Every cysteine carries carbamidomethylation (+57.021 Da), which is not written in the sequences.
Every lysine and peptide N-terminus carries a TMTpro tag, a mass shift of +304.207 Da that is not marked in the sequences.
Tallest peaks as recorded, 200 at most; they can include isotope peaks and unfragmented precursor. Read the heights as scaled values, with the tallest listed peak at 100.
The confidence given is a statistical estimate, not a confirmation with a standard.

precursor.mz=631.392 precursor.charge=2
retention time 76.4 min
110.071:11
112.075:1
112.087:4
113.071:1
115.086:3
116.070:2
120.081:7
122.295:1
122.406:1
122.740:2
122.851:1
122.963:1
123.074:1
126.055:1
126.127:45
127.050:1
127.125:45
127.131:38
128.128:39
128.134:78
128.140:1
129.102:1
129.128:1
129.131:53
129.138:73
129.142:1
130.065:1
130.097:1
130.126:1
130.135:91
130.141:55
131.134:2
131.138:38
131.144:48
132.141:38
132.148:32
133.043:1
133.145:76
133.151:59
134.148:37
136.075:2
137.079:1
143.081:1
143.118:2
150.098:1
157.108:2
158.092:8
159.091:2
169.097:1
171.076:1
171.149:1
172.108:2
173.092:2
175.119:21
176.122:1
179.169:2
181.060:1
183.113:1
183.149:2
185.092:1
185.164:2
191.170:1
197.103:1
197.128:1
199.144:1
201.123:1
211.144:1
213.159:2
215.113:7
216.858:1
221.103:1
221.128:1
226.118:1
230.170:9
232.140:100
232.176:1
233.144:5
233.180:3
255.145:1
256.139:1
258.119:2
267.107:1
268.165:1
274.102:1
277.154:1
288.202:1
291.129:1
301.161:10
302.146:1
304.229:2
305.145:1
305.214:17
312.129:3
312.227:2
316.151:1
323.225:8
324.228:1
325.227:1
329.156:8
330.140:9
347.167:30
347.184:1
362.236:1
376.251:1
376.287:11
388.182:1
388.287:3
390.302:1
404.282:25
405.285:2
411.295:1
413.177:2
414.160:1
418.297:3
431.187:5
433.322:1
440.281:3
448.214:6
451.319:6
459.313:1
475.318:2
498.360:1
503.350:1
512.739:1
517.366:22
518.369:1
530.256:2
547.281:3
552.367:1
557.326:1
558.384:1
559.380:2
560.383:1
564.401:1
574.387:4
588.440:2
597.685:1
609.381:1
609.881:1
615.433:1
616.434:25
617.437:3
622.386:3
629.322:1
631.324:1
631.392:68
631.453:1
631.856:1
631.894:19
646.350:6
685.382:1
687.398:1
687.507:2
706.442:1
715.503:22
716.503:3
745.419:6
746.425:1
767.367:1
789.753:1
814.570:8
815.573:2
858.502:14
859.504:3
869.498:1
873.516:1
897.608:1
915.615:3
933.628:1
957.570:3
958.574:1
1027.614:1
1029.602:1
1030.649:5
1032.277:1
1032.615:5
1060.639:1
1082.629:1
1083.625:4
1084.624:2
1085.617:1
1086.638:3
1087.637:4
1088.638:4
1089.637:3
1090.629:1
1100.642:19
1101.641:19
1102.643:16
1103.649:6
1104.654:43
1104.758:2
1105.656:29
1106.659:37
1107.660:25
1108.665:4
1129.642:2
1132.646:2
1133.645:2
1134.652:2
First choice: VLVVVTDGR
Chance of being right: 0.99
Modifications: only the fixed ones | Molecular formula: C50[13C]7H101N13[15N]2O16 | Calculated mass: 1260.7726 Da | Backbone bonds with an ion: 8 of 8 | Protein match: Collagen alpha-1(XII) chain (COL12A1, Q99715) | Residues: 2428-2436 | Species: Homo sapiens | Neutral mass: 1260.769 Da | Order not shown by the fragments: none
Assignments: y1+ +R (175.119); y2+ +G (232.140); y3+ +D (347.167); y4+ +T (448.214); y5+ +V (547.281); y6+ +V (646.350); y7+ +V (745.419); y8+ +L (858.502); b1+ +V (404.282); b2+ +L (517.366); b3+ +V (616.434); b4+ +V (715.503); b5+ +V (814.570); b6+ +T (915.615); b7+ +D (1030.649); y1-H2O+ (157.108); y1-NH3+ (158.092); y2-NH3+ (215.113); y3-H2O+ (329.156); y3-NH3+ (330.140); y4-NH3+ (431.187); y5-NH3+ (530.256); y6-NH3+ (629.322); b6-H2O+ (897.608); a1+ (376.287); a3+ (588.440); a4+ (687.507); p-H2O++ (622.386); p++ (631.392); internal VV-CO (171.149); internal VT-H2O (183.113); internal LV-CO (185.164); internal VV (199.144); internal VT (201.123); internal LV (213.159); internal TDG (274.102); internal LVV (312.227); internal VTD (316.151); internal LVVV (411.295); immonium R-NH3 (112.087); whole tag (305.214); reporter (126.127); reporter (127.125); reporter (127.131); reporter (128.128); reporter (128.134); reporter (128.140); reporter (129.128); reporter (129.131); reporter (129.138); reporter (129.142); reporter (130.135); reporter (130.141); reporter (131.134); reporter (131.138); reporter (131.144); reporter (132.141); reporter (132.148); reporter (133.145); reporter (133.151); reporter (134.148); y1+ iso1 (176.122); y2+ iso1 (233.144); b1+ iso1 (405.285); b2+ iso1 (518.369); b3+ iso1 (617.437); p++ iso1 (631.894); b4+ iso1 (716.503); y7+ iso1 (746.425); b5+ iso1 (815.573); y8+ iso1 (859.504)

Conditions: The sample material stems from Homo sapiens. Protein digestion was performed with trypsin. How were the spectra acquired? On Orbitrap Exploris 480, using HCD.